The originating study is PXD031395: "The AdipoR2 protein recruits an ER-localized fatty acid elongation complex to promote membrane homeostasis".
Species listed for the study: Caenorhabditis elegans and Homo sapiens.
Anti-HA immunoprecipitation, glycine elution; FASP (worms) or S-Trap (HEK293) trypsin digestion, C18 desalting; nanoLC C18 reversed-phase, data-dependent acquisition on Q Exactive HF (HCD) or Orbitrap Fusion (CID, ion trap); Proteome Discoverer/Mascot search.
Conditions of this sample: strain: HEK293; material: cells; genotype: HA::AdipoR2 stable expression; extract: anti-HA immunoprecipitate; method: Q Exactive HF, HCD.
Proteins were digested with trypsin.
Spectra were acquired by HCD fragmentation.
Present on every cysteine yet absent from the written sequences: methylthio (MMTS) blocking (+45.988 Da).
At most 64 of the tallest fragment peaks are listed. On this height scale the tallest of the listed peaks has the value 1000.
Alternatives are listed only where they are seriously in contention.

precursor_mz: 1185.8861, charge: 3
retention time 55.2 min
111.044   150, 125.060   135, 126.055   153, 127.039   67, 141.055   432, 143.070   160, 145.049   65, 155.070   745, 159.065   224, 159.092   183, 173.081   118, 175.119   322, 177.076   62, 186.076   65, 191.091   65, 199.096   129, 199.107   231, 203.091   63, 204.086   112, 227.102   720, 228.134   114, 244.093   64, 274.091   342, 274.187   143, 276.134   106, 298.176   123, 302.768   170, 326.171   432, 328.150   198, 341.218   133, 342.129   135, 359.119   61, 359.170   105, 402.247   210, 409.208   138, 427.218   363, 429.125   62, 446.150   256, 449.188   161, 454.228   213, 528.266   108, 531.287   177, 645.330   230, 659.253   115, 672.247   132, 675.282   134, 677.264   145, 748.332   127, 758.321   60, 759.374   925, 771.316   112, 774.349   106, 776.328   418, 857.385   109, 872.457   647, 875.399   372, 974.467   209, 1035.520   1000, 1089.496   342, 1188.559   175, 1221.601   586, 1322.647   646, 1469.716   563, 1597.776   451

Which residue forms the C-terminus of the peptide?
The residue is arginine (R).

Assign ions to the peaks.
175.119,y1+ +R
274.187,y2+ +V
402.247,y3+ +Q
531.287,y4+ +E
645.330,y5+ +N
759.374,y6+ +N
872.457,y7+ +I
1035.520,y8+ +Y
1221.601,y9+ +W
1322.647,y10+ +T
1469.716,y11+ +F
1597.776,y12+ +Q
199.107,b2+ +TP
328.150,b3+ +E
427.218,b4+ +V
528.266,b5+ +T
677.264,b6+ +C
776.328,b7+ +V
875.399,b8+ +V
974.467,b9+ +V
1089.496,b10+ +D
1188.559,b11+ +V
409.208,b4-H2O+
659.253,b6-H2O+
758.321,b7-H2O+
857.385,b8-H2O+
748.332,a7+
227.102,internal PE
228.134,internal VQ
244.093,internal QD
276.134,internal QF
326.171,internal PEV
342.129,internal DPE
359.119,internal QDD
446.150,internal SQDD
449.188,internal VTCV
454.228,internal PEVQ
675.282,internal PEVTCV
159.092,imm. W

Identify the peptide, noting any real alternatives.
TPEVTCVVVDVSQDDPEVQFTWYINNEQVR
Est. probability: 0.99

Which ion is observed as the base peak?
That peak, m/z 1035.520, is y8+: the last 8 residues (YINNEQVR), charge 1+.

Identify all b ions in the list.
b2, b3, b4, b5, b6, b7, b8, b9, b10 and b11.

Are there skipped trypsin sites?
Missed sites: 0.